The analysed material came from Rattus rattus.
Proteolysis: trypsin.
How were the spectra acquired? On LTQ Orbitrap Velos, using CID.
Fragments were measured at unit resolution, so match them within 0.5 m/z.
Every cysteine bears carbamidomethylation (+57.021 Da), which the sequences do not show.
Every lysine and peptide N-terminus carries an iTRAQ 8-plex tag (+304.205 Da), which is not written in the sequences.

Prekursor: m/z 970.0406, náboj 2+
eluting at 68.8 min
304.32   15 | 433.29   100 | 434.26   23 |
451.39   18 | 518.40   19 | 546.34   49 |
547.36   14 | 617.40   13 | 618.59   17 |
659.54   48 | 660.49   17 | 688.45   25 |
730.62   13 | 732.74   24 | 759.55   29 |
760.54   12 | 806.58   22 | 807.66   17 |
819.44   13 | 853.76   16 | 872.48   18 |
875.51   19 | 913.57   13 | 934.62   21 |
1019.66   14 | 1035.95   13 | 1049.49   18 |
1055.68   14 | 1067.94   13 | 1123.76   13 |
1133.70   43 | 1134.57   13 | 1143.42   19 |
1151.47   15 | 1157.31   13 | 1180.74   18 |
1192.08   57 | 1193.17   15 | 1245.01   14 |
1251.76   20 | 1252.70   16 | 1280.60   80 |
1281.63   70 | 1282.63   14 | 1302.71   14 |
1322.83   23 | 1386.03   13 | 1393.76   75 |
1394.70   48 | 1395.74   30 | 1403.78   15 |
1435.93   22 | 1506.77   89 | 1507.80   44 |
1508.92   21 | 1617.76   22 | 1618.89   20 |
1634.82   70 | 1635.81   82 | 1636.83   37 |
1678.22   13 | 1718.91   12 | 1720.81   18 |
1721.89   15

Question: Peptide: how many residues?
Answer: Number of residues: 14.

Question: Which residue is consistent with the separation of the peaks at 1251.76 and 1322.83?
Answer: gap=71.07; residue=alanine (A); residue mass=71.04

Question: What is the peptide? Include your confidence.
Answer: QIIFCTLAALAEER
Certainty: 0.90

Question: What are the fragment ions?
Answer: 304.32 is y2, 433.29 is y3 or b1, 518.40 is a2, 546.34 is b2, 547.36 is b2+i, 617.40 is y5, 659.54 is b3, 660.49 is b3+i, 688.45 is y6, 759.55 is y7, 760.54 is y7+i, 806.58 is b4, 872.48 is y8, 1133.70 is y10, 1134.57 is y10+i, 1180.74 is b7, 1251.76 is b8, 1252.70 is b8+i, 1280.60 is y11, 1281.63 is y11+i, 1322.83 is b9, 1393.76 is y12, 1394.70 is y12+i, 1435.93 is b10, 1506.77 is y13, 1507.80 is y13+i

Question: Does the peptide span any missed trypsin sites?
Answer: None present.